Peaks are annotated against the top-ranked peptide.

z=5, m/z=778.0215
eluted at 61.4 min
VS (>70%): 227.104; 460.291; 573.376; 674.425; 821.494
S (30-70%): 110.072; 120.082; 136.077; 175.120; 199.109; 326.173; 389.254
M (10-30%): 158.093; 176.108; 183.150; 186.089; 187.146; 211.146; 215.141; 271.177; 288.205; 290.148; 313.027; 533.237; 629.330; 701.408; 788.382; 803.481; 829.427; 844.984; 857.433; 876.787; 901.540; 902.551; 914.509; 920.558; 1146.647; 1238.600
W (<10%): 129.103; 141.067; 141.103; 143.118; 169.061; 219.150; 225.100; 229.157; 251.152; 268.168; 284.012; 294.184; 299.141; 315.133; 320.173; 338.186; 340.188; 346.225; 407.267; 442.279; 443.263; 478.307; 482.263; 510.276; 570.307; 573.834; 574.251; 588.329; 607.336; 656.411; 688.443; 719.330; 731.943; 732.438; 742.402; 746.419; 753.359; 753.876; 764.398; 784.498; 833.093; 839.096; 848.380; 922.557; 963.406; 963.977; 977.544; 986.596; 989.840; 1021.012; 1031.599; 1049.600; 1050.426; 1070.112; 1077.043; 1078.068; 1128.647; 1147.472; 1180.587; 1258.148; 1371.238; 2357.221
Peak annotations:
110.07: imm(H)
120.08: imm(F)
158.09: y1-17
175.12: y1
183.15: internal-LP-28
186.09: internal-NA
187.15: internal-LT-28
199.11: internal-PE-28
211.15: internal-LP
215.14: internal-LT
225.10: internal-HS
227.10: internal-PE
251.15: internal-HL
271.18: y2-17
288.21: y2
315.13: internal-NAE
320.17: b5-18(2+)
326.17: internal-PEV
338.19: internal-LHS
340.19: internal-LPE
389.25: y3
442.28: y4-18
443.26: y4-17
460.29: y4
573.38: y5
573.83: y10(2+)
656.41: y6-18
674.43: y6
788.38: b13(2+)
803.48: y7-18
821.49: y7
857.43: b7
902.55: y8-18
920.56: y8
963.98: b16(2+)
1031.60: y9-18
1049.60: y9
1128.65: y10-18
1180.59: b20-17(2+)
1238.60: b10
Peptide call: TWVRNAEFSFHEALTHLLHSHLLPEVFTLATLR - 0.90
Modified residues: none; Molecular formula: C181H273N49O47; Calculated mass: 3885.0478 Da; Share of listed intensity explained: 69%; Cleavages seen: 14 of 32; From protein: Polyunsaturated fatty acid lipoxygenase ALOX15B (ALOX15B, O15296); Residues: 358-390; Precursor neutral mass: 3885.071 Da

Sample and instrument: The sample comes from Homo sapiens. Enzymatic digestion was performed using trypsin. Dissociation method: HCD.